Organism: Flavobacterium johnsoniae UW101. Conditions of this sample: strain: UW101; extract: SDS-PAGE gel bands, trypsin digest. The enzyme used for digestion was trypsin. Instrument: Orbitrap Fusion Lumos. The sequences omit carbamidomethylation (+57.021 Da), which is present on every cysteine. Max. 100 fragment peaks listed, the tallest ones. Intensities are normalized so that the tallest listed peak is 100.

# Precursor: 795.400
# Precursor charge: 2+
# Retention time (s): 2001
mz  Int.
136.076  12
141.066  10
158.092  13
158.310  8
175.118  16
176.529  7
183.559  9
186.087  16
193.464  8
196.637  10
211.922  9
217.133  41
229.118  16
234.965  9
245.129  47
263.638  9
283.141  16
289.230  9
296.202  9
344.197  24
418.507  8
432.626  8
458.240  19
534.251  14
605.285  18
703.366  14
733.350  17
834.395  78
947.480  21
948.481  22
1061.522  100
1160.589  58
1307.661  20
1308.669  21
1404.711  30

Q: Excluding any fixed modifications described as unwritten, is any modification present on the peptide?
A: No, none.

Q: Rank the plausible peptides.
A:
1) NAPFVNITQAETER [very strong, 99%]

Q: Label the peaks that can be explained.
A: a2 158.092 | y1 175.118 | b2 186.087 | int(PF-CO) 217.133 | int(PF) 245.129 | b3 283.141 | int(PFV) 344.197 | int(PFVN) 458.240 | y4 534.251 | y5 605.285 | y6 733.350 | y7 834.395 | y8 947.480 | y8 isotope 948.481 | y9 1061.522 | y10 1160.589 | y11 1307.661 | y11 isotope 1308.669 | y12 1404.711